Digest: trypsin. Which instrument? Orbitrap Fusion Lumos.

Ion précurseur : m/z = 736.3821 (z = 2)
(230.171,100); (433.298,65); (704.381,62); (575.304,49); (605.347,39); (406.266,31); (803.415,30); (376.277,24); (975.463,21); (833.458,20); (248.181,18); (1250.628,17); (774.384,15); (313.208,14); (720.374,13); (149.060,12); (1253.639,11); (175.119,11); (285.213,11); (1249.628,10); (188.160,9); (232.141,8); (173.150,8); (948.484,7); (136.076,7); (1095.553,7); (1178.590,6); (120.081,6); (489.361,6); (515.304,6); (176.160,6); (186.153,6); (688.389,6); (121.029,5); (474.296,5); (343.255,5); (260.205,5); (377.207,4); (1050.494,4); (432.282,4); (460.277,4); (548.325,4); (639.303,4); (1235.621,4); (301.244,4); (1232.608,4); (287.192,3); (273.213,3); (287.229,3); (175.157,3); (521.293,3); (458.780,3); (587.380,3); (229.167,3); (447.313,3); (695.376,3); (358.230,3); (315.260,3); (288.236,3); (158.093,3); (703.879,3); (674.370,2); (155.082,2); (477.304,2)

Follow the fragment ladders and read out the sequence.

The precursor's neutral mass is 1470.750 Da, given m/z 736.3821 and charge 2+.

y ladder (C-terminus first), start = water + proton (19.018):
y1 376.277: +357.259 = K(+229.16)
y2 433.298: +57.021 = G
y3 548.325: +115.027 = D
y4 605.347: +57.022 = G
y5 720.374: +115.027 = a mass that would fit D
y6 833.458: +113.084 = L/I
y7 948.484: +115.026 = D
y8 1095.553: +147.069 = F
Gap between the last y ion and the whole peptide (MH+): 376.20 = M(+15.99) with the terminal +229.16

Reading from the N-terminal end, the b series starts at a proton (1.007):
b1 377.207: +376.200 = M(+15.99) with the terminal +229.16
b3 639.303: +262.096 = perhaps D + F, or M + M (order unknown)

These singly charged ions give only part of the sequence: (+229.16)-M(+15.99)FDL{115.027}GDGK(+229.16). L stands for leucine or isoleucine, which have the same mass.

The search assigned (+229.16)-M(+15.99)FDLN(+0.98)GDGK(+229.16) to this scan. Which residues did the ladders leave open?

The gap of 115.027 is N(+0.98), calculated 115.027.
Its calculated mass is 1470.743 Da, and the precursor gives 1470.750.

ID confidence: 99%
Assignments:
m/z 120.08: imm F
m/z 230.17: intact tag
m/z 376.28: y1
m/z 377.21: b1
m/z 433.30: y2
m/z 460.28: b2-CH4SO
m/z 548.33: y3
m/z 575.30: b3-CH4SO
m/z 605.35: y4
m/z 639.30: b3
m/z 688.39: b4-CH4SO
m/z 704.38: p-CH4SO^2+
m/z 720.37: y5
m/z 803.42: b5-CH4SO
m/z 833.46: y6
m/z 948.48: y7
m/z 975.46: b7-CH4SO
m/z 1095.55: y8